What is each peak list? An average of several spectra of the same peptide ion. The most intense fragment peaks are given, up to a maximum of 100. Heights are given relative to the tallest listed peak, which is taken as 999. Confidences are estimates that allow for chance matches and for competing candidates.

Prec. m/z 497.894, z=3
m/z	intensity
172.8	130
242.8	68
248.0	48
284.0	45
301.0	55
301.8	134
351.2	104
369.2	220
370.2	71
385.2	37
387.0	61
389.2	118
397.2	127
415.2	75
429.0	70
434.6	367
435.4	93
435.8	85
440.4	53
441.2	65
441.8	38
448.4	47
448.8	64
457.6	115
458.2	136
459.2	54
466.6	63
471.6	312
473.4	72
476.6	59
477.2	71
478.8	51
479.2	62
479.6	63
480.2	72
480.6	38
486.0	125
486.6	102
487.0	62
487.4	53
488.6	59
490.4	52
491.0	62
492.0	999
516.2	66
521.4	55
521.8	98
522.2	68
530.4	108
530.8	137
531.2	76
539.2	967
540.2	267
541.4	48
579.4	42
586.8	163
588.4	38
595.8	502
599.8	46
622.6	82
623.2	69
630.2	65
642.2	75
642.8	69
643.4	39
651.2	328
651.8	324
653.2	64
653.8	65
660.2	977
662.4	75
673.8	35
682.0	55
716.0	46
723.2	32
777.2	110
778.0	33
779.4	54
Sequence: GDEIYHFNMHTK
Certainty: confident
Modifications: none
Cleavages seen: 8 of 11
Organism: Danio rerio
Order not fixed by the main ion series: G1-D2, M9-H10, T11-K12
Annotation: 248.0 = y(2), 516.2 = y(4), 630.2 = y(5), 777.2 = y(6), 389.2 = y(6)++, 458.2 = y(7)++, 539.2 = y(8)++, 595.8 = y(9)++, 660.2 = y(10)++, 172.8 = b(2), 301.8 = b(3), 622.6 = b(10)++, 586.8 = y(9)-H2O++, 492.0 = p-H2O+++

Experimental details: Species: Danio rerio. Fragmentation: CID. Fragment tolerance: 0.5 m/z.